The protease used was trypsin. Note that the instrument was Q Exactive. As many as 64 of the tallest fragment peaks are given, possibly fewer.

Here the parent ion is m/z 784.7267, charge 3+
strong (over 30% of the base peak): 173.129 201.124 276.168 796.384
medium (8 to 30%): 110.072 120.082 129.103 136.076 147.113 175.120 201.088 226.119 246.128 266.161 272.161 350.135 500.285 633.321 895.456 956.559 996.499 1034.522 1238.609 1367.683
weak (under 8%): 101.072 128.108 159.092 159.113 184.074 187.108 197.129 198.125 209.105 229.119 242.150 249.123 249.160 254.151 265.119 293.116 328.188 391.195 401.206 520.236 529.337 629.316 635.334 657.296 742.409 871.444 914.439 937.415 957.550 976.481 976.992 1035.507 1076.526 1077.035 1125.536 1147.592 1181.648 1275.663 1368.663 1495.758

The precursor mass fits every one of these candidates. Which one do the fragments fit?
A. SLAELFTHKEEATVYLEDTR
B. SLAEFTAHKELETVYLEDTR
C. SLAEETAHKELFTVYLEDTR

B: SLAEFTAHKELETVYLEDTR. In terms of matched b and y ions, the counts are 13 for A, 17 for B and 13 for C.

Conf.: very high, 99%
Explained peaks: a2 = 173.129, y2 = 276.168, b2 = 201.124, y6 = 796.384, immonium Y = 136.076, immonium H = 110.072, immonium F = 120.082, int AE = 201.088, y1 = 175.120, y8 = 996.499, y5 = 633.321, y11 = 1367.683, b3 = 272.161, y7 = 895.456, int HK = 266.161, y10 = 1238.609, y9 = 1125.536, y4 = 520.236, y18²⁺ isotope = 1077.035, y3 = 391.195, b4 = 401.206, b3-H2O = 254.151, y16²⁺ = 976.481, y18²⁺ = 1076.526, y12 = 1495.758, int AH = 209.105, int FT = 249.123